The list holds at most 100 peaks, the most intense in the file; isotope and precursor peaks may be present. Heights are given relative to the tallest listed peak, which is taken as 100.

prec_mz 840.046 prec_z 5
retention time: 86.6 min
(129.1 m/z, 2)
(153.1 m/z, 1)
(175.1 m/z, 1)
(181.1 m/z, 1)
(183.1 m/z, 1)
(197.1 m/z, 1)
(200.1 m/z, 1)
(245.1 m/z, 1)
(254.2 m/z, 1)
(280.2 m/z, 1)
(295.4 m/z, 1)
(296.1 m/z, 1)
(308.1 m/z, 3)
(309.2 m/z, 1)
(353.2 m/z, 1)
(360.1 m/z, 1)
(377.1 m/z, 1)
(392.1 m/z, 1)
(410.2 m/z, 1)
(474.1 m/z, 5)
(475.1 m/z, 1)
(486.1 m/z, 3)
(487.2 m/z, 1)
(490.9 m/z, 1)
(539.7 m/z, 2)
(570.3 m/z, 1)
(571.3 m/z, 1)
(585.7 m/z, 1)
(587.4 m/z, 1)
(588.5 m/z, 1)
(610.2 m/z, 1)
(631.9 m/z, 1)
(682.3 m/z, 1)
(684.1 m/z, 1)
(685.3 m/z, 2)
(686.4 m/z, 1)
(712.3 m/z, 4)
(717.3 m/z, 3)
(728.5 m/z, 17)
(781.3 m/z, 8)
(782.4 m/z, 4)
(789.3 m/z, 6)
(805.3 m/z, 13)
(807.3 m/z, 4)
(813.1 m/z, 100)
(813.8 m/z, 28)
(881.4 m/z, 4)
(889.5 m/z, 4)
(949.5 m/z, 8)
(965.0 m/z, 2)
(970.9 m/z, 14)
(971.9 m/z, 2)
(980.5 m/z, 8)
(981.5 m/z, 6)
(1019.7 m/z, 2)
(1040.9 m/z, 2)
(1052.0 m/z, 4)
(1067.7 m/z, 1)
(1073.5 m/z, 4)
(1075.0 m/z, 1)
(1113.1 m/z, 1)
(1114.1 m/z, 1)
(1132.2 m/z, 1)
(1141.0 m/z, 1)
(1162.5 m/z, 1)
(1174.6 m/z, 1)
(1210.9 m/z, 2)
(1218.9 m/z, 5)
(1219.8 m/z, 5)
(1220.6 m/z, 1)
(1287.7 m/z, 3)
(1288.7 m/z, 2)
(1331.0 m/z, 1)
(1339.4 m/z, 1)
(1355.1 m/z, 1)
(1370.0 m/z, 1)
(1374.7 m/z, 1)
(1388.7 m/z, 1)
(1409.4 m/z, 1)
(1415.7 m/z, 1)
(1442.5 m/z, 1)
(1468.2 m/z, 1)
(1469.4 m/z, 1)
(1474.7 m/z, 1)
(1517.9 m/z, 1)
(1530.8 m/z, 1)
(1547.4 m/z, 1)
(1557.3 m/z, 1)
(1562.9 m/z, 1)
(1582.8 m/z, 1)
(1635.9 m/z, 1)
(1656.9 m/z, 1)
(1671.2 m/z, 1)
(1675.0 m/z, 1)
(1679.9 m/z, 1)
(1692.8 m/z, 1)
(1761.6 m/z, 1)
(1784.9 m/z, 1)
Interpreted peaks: 685.3 b7; 686.4 b7 M+1; 813.1 y22³⁺; 881.4 b9; 889.5 y24³⁺; 970.9 y17²⁺ or y26³⁺; 980.5 b10; 981.5 b10 M+1; 1040.9 y28³⁺; 1218.9 y22²⁺; 1287.7 b13; 1288.7 b13 M+1
Peptide call: AKPSSVDPVVPPIPM(+15.99)NDPPPGFRDILLREGPEGFAQAIR (90%)
Mods: oxidation on M15
Molecular formula: C189H299N51O55S
Calculated monoisotopic mass: 4195.1888 Da
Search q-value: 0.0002
Protein's organism: Xenopus laevis
Observed mass: 4195.194 Da
Residues the ladder does not order: A1-D7, P8-V9, P12-I13, P14-M15, N16-D17, P18-R39

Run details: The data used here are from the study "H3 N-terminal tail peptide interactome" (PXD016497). The sample originates from Xenopus laevis. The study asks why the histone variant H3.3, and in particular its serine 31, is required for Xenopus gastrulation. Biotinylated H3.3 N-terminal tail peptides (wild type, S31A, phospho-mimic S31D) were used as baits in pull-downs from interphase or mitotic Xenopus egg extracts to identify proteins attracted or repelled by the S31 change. Experimental condition: material: egg extract; extract: biotinylated H3.3 N-terminal tail peptide pull-down, streptavidin beads. Enzyme: trypsin. Acquisition: HCD on Orbitrap Fusion. Low-resolution MS/MS; allow 0.5 m/z on fragment masses.